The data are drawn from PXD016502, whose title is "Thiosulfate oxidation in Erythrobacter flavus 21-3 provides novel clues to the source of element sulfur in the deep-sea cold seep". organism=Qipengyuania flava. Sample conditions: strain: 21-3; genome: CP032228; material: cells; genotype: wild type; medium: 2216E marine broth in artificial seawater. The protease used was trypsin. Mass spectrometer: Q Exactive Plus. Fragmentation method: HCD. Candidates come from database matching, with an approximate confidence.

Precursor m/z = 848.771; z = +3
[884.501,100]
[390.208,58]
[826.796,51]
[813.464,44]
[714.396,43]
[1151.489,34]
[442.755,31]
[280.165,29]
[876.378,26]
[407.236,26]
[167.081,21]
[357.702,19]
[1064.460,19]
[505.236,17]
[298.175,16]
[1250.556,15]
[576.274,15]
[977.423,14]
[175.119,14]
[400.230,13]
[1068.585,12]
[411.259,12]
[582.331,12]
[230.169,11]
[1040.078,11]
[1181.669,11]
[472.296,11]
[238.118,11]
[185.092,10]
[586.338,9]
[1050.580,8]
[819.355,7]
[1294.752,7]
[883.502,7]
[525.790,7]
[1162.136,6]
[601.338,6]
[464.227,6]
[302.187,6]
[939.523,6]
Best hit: [TMT6plex]-ELNQVAPSLLVSSTGNEAN[Deamidated]GSAR - 0.99
Chemical formula: C103[13C]4H179N30[15N]O40
Calculated monoisotopic mass: 2543.3030 Da
Intensity explained: 72%
From protein: TonB-dependent receptor (D0Y83_00785, A0A222ERQ0)
Species: Qipengyuania flava
Neutral mass: 2543.291 Da
Residues the ladder does not order: E1-L2, P7-S8, N16-E17, G20-A22
Matched peaks: 167.081 (int(PS-H2O)) | 175.119 (y1) | 185.092 (int(PS)) | 230.169 (cleaved tag) | 280.165 (int(PSL-H2O)) | 298.175 (int(PSL)) | 390.208 (y4) | 411.259 (int(PSLL)) | 472.296 (b2) | 505.236 (y5) | 576.274 (y6) | 586.338 (b3) | 714.396 (b4) | 813.464 (b5) | 819.355 (y8) | 876.378 (y9) | 884.501 (b6) | 977.423 (y10) | 1050.580 (b8-H2O) | 1064.460 (y11) | 1068.585 (b8) | 1151.489 (y12) | 1181.669 (b9) | 1250.556 (y13) | 1294.752 (b10)